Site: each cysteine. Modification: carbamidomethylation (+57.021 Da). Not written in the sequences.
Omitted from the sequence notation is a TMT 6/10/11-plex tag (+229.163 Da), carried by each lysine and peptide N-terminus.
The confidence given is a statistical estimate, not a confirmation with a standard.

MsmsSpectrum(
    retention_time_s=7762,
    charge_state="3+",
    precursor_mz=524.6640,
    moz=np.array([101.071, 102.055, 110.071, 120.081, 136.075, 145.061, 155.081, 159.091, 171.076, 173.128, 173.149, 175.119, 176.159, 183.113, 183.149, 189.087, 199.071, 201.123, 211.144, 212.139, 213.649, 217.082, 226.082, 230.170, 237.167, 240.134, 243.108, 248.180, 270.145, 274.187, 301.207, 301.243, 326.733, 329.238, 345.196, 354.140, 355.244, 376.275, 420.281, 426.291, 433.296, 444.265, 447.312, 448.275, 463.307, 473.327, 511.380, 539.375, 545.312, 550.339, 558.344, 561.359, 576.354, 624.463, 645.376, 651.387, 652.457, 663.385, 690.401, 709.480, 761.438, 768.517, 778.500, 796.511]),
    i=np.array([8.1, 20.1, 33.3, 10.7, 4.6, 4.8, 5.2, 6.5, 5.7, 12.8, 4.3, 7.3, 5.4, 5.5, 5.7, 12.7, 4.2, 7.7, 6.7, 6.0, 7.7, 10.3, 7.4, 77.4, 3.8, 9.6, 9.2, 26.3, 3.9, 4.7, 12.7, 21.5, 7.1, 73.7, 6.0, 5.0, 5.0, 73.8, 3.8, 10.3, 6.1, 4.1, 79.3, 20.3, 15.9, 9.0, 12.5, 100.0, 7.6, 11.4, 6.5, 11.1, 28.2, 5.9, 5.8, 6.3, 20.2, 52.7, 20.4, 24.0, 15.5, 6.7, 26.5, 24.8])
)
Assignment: VPLIGSLSEAK, probability 99%
Elemental formula: C66[13C]8H128N14[15N]2O20
Error: +0.1 ppm
Matched intensity: 69%
Cleavages seen: 10 of 10
Residues whose order the peaks leave open: none
Fragment annotation:
102.055  immonium E
145.061  internal-GS
173.128  internal-SL-CO
183.113  internal-SL-H2O
183.149  internal-PL-CO
189.087  internal-SE-CO
199.071  internal-SE-H2O
201.123  internal-SL
211.144  internal-PL
217.082  internal-SE
230.170  cleaved tag
301.243  a1
329.238  b1
376.275  y1
426.291  b2
447.312  y2
511.380  a3
539.375  b3
558.344  y3-H2O
576.354  y3
624.463  a4
645.376  y4-H2O
652.457  b4
663.385  y4
709.480  b5
768.517  a6
778.500  b6-H2O
796.511  b6
Likely interfering peptide: AFLEALQNQAETSSK [z=4] - b2 448.275, y2 463.307, y3 550.339, b3 561.359, y4 651.387, b4 690.401, b5 761.438

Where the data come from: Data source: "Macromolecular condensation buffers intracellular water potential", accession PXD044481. organism=Mus musculus. The sample: material: primary lung fibroblasts; tmt channels: control, hypoosmotic, hyperosmotic, low temperature, high temperature (duplicates) mixed in one run. Protease for the digest: trypsin. Setup: Q Exactive, HCD.